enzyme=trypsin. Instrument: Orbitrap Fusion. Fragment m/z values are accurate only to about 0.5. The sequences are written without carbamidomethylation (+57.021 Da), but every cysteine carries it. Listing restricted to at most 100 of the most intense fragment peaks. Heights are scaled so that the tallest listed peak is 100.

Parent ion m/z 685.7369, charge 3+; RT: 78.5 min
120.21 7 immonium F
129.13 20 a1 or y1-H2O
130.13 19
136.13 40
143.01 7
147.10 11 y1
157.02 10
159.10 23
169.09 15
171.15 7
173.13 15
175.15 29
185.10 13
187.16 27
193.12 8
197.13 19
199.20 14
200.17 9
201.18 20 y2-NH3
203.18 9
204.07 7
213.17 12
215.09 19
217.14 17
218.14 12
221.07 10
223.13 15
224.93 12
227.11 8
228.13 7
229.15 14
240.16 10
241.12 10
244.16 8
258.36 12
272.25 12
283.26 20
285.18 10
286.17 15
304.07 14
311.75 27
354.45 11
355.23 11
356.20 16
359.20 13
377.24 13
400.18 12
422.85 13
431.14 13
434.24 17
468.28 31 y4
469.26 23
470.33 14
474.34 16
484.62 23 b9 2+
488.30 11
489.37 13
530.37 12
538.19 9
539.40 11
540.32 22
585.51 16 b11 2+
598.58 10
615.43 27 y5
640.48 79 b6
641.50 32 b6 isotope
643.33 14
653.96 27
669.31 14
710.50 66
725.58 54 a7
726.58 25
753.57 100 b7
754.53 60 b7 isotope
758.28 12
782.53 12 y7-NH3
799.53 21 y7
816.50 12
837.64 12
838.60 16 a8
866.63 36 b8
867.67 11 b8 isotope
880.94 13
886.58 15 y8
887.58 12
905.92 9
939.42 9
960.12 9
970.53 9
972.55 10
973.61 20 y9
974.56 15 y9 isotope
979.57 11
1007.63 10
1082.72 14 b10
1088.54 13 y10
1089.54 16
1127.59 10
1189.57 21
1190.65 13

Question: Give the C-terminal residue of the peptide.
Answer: Lysine, written K.

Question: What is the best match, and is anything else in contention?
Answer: RILVTGIITDSSIAFHIAK, 0.98

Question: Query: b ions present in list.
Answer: b6, b7, b8, b9, b10 and b11.

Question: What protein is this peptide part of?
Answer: Enoyl-[acyl-carrier-protein] reductase [NADH] (inhA, P42829), residues 9 to 27.

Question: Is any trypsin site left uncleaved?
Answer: The peptide has 1, after R1.